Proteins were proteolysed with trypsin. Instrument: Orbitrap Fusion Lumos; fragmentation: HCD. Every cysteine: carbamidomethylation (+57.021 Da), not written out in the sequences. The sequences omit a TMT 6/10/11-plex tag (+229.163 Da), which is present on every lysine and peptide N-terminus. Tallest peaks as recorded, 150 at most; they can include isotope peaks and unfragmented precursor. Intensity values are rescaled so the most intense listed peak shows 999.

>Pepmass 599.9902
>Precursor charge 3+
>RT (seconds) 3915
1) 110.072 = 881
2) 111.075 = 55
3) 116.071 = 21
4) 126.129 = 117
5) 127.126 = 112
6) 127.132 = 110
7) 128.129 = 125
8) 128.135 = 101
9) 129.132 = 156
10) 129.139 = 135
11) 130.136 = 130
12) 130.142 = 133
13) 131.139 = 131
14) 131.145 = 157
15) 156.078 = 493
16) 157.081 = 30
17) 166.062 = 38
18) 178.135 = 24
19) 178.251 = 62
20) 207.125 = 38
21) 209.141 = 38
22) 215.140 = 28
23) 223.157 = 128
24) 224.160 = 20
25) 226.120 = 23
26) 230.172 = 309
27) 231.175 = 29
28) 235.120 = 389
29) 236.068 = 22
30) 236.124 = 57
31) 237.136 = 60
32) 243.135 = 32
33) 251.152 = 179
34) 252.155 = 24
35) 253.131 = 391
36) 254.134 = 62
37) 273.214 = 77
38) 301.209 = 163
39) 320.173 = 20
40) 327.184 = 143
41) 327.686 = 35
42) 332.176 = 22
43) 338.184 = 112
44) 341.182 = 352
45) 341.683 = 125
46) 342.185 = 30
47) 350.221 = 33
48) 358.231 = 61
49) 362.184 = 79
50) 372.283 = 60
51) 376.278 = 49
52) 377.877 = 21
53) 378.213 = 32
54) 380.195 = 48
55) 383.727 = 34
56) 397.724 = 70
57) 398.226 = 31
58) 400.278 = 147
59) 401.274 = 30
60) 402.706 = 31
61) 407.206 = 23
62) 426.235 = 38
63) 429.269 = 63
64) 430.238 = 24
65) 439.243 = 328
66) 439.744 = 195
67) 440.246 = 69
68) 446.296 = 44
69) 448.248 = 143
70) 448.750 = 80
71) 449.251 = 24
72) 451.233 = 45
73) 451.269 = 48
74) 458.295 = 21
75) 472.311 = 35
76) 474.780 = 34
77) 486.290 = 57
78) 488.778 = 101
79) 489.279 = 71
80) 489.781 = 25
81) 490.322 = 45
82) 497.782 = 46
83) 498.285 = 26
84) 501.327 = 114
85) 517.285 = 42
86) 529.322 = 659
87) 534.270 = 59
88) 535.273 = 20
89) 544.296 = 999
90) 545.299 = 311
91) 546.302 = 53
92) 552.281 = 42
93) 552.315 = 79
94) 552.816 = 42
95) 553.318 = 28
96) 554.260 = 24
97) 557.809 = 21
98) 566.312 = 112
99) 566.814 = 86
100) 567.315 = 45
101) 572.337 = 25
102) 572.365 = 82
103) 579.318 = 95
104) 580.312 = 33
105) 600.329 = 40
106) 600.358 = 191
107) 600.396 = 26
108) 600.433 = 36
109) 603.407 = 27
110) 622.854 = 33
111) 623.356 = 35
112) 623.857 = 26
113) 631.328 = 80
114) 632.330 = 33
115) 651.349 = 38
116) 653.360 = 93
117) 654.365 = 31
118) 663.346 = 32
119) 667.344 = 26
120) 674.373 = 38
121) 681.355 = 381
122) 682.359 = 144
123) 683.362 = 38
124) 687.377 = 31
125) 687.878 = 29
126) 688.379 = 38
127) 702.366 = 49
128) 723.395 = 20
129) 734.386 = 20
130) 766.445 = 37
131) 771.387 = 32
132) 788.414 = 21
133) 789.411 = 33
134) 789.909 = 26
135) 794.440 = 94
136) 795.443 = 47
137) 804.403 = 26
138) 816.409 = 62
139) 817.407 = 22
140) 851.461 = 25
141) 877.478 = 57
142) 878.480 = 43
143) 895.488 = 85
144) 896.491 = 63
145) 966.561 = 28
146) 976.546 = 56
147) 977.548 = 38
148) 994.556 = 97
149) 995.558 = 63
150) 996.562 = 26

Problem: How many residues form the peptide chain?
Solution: It has 15 residues.

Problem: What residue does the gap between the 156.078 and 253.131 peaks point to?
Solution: They sit 97.053 apart, and that matches proline (P) (residue mass 97.053).

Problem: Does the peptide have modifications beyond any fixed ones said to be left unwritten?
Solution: No, none to report.

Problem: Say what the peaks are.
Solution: y1 (156.078), y2 (253.131), y5 (554.260), y6 (667.344), y7 (804.403), y7²⁺ (402.706), b1 (301.209), b2 (358.231), b3 (429.269), b4 (544.296), b5 (681.355), b5²⁺ (341.182), b6 (794.440), b6²⁺ (397.724), b7 (895.488), b7²⁺ (448.248), b8 (994.556), b8²⁺ (497.782), b9²⁺ (566.312), b10²⁺ (622.854), b11²⁺ (687.377), y2-H2O (235.120), y4-H2O (407.206), b5-H2O (663.346), b5-H2O²⁺ (332.176), b7-H2O (877.478), b7-H2O²⁺ (439.243), b8-H2O (976.546), b8-H2O²⁺ (488.778), a1 (273.214), a3 (401.274), a5 (653.360), a6 (766.445), a8 (966.561), int(VH-CO) (209.141), int(IT) (215.140), int(HI-CO) (223.157), int(VH) (237.136), int(LE) (243.135), int(HI) (251.152), int(TVH-H2O) (320.173), int(TVH) (338.184), int(VHL) (350.221), int(HLE-H2O) (362.184), int(HLE) (380.195), int(HLEA) (451.233), int(HITV) (451.269), imm H (110.072), cleaved tag (230.172), reporter ion (126.129), reporter ion (127.126), reporter ion (127.132), reporter ion (128.129), reporter ion (128.135), reporter ion (129.132), reporter ion (129.139), reporter ion (130.136), reporter ion (130.142), reporter ion (131.139), reporter ion (131.145), imm H 13C (111.075), y1 13C (157.081), int(HI-CO) 13C (224.160), cleaved tag 13C (231.175), y2-H2O 13C (236.124), int(HI) 13C (252.155), y2 13C (254.134), b5²⁺ 13C (341.683), b5²⁺ 13C2 (342.185), b6²⁺ 13C (398.226), b7-H2O²⁺ 13C (439.744), b7-H2O²⁺ 13C2 (440.246), b7²⁺ 13C (448.750), b7²⁺ 13C2 (449.251), b8-H2O²⁺ 13C (489.279), b8-H2O²⁺ 13C2 (489.781), b8²⁺ 13C (498.285), b4 13C (545.299), b4 13C2 (546.302), b9²⁺ 13C (566.814), b9²⁺ 13C2 (567.315), b10²⁺ 13C (623.356), b10²⁺ 13C2 (623.857), a5 13C (654.365), b5 13C (682.359), b5 13C2 (683.362), b11²⁺ 13C (687.878), b11²⁺ 13C2 (688.379), b6 13C (795.443), b7-H2O 13C (878.480), b7 13C (896.491), b8-H2O 13C (977.548), b8 13C (995.558), b8 13C2 (996.562)

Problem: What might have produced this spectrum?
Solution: AGADHITVHLEATPH (prob. 99%)

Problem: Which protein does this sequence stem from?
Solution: Ribulose-phosphate 3-epimerase (rpe, B8FS70), residues 81 to 95.

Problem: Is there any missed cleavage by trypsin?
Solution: Zero.

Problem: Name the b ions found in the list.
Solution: b1, b2, b3, b4, b5, b6, b7, b8, b9, b10 and b11.